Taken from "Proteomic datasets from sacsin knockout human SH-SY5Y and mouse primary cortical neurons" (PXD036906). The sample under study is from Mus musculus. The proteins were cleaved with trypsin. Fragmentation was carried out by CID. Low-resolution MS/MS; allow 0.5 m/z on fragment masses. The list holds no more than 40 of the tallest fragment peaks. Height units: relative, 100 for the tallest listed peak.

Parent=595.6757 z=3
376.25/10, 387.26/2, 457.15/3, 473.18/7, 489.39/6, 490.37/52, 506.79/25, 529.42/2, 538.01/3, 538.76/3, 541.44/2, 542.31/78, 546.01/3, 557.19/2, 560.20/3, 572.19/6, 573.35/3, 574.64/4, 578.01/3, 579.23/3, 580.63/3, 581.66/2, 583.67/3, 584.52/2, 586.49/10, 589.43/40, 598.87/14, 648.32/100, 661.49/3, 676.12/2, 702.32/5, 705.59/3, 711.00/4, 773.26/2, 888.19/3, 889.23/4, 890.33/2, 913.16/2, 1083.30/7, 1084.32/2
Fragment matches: y1 +K(+229.16) = 376.25 | y2 +N = 490.37 | y3 +V = 589.43 | y4 +L = 702.32 | y5²⁺ +A = 387.26 | b6²⁺ = 506.79 | b7²⁺ +A = 542.31 | b8²⁺ +L = 598.87 | b9²⁺ +V = 648.32
Call: (+229.16)-FQNYMVALVNK(+229.16)
Certainty: 99%
Elemental formula: C77[13C]8H135N17[15N]2O20S
Theoretical neutral mass: 1784.0061 Da
Matched intensity: 76%
Cleavages seen: 5 of 10
Source protein: Autophagy-related protein 9A (Atg9a, Q68FE2)
Position in protein: 215-225
Species: Mus musculus
Residues the ladder does not order: F1-V6